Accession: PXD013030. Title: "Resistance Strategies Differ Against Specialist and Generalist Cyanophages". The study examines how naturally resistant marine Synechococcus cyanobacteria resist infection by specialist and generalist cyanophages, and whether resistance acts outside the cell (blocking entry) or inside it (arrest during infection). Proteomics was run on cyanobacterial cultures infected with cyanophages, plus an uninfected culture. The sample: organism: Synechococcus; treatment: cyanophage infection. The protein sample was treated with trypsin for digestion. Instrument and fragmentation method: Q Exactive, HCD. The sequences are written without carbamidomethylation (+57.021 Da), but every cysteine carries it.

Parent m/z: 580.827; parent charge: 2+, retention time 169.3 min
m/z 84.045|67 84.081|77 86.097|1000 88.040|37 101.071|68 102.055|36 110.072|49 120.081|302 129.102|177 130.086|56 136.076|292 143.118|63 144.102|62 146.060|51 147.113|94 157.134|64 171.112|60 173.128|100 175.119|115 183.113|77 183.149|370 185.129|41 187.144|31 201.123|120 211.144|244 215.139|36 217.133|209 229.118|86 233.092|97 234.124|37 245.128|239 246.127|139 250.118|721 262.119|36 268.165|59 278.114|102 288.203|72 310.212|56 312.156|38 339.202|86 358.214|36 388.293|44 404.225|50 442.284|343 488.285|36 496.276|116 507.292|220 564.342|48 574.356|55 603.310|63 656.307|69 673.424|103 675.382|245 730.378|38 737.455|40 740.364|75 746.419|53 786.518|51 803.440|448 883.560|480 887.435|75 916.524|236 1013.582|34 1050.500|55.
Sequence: FPIGAPFNGLK
Confidence: 98%
Lower-ranked matches: n/a
Modified residues: none
Elemental formula: C57H85N13O13
Theoretical neutral mass: 1159.6390 Da
Matched intensity: 41%
Cleavages seen: 6 of 10
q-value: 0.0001
Neutral mass: 1159.639 Da
Peak labels: {"147.11": "y1 +K", "675.38": "y6", "746.42": "y7 +A", "803.44": "y8 +G", "916.52": "y9 +I", "1013.58": "y10 +P", "507.29": "y10^2+", "245.13": "b2 +FP", "358.21": "b3 +I", "129.10": "y1-H2O", "130.09": "y1-NH3", "217.13": "a2", "268.17": "int(PIG)", "339.20": "int(PIGA)", "84.08": "imm K-NH3", "86.10": "imm L/I", "120.08": "imm F"}